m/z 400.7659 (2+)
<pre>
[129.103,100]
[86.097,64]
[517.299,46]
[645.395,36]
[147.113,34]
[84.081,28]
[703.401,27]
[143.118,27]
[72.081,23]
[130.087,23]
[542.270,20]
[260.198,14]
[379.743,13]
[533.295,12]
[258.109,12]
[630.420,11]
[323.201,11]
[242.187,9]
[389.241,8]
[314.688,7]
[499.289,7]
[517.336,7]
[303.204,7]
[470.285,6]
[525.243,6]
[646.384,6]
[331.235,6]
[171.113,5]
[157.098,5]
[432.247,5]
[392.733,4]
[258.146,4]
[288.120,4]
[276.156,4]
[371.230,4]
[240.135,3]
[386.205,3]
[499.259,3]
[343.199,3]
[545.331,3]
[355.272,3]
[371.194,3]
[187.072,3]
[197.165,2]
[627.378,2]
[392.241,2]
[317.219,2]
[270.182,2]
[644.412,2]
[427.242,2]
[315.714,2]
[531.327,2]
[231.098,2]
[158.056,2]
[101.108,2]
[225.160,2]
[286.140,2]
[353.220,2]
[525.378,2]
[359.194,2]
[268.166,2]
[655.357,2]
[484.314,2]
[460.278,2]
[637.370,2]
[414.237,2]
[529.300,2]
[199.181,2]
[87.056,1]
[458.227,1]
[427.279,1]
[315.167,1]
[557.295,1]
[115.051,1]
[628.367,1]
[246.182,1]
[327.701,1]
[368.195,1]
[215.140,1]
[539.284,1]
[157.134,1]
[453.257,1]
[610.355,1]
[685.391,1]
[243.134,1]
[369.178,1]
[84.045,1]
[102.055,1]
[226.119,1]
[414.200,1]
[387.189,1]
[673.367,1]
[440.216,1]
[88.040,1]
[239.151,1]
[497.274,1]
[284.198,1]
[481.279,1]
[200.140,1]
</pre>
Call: KLLN[Deamidated]AIK (99%)
Mods: deamidation on N4
Formula: C37H69N9O10
Calculated mass: 799.5167 Da
Error: +0.6 ppm
Observed mass: 799.517 Da
Stretches of unproven order: K1-L2
What each peak is: y1 (147.113), y2 (260.198), y3 (331.235), b2 (242.187), b3 (355.272), y1-H2O (129.103), y1-NH3 (130.087), b2-NH3 (225.160), a1 (101.108), imm K-NH3 (84.081), imm L/I (86.097)

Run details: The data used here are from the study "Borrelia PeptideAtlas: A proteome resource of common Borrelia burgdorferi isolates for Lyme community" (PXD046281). The sample under study is from Borreliella burgdorferi. Sample conditions: run type: fraction series; strain: B31-5A4; extract: total proteome, high pH reversed-phase fractionation; fraction: fraction 9.